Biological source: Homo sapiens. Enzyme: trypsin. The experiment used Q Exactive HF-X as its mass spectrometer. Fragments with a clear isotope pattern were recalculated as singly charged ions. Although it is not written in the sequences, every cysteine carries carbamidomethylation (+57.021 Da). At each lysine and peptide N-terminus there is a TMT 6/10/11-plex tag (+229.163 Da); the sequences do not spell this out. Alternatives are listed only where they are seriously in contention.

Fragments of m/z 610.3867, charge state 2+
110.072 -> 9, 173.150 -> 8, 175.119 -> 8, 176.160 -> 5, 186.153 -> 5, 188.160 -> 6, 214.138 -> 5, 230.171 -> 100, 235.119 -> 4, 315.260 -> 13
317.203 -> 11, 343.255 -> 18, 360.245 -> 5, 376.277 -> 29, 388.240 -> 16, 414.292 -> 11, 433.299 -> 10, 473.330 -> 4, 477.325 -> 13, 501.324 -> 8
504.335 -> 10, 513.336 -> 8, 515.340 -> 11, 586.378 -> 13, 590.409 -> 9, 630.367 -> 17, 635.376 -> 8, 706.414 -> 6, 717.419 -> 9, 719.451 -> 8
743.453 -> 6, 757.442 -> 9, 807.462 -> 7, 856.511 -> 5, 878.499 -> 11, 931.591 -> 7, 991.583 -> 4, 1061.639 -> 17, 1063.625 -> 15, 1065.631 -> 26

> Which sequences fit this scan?
SAIELTK
Confidence: 99%
Competing matches: none

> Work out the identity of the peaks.
376.277 -> y(1) | 477.325 -> y(2) | 590.409 -> y(3) | 719.451 -> y(4) | 317.203 -> b(1) | 388.240 -> b(2) | 501.324 -> b(3) | 630.367 -> b(4) | 743.453 -> b(5) | 360.245 -> a(2) | 473.330 -> a(3) | 230.171 -> whole tag

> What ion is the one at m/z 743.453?
mz=743.453; ion=b(5); description=the first 5 residues (SAIEL), charge 1+

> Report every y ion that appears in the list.
y1, y2, y3 and y4.

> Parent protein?
Engulfment and cell motility protein 2 (ELMO2, Q96JJ3), residues 409 to 415.